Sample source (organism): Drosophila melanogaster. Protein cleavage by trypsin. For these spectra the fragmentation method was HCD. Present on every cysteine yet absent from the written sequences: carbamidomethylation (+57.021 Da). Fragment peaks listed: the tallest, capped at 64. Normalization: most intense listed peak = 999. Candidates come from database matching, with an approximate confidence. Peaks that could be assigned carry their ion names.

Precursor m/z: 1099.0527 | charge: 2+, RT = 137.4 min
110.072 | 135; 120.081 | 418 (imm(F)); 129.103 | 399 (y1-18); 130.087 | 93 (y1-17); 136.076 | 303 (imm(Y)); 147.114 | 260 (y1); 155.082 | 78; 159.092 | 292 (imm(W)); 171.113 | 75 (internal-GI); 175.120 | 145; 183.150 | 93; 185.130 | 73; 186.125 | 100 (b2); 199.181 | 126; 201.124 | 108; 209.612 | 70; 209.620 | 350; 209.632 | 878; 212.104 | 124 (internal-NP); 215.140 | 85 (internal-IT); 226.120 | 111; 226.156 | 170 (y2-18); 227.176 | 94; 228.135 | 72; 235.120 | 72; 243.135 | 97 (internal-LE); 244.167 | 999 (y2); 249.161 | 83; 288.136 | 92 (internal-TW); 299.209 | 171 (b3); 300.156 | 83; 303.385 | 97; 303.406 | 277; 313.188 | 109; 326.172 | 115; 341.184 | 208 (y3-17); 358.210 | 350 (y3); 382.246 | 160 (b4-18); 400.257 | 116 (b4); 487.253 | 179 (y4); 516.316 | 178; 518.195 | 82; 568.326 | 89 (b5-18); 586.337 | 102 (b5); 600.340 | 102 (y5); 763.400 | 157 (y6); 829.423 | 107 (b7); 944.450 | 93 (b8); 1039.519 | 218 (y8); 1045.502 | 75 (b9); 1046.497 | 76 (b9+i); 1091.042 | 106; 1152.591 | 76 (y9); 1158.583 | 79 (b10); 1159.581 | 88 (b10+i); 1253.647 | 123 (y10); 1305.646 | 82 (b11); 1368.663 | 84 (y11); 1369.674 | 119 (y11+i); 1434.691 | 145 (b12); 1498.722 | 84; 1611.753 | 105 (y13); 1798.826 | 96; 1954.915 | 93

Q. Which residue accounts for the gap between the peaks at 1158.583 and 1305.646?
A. Taking the difference yields 147.063, in agreement with phenylalanine (F), residue mass 147.068.

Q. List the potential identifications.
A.
* KGITWNEDTLFEYLENPK | 0.99

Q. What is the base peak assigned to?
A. What appears at m/z 244.167 is y2, namely the last 2 residues (PK), charge 1+.

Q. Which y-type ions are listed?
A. y1, y2, y3, y4, y5, y6, y8, y9, y10, y11 and y13.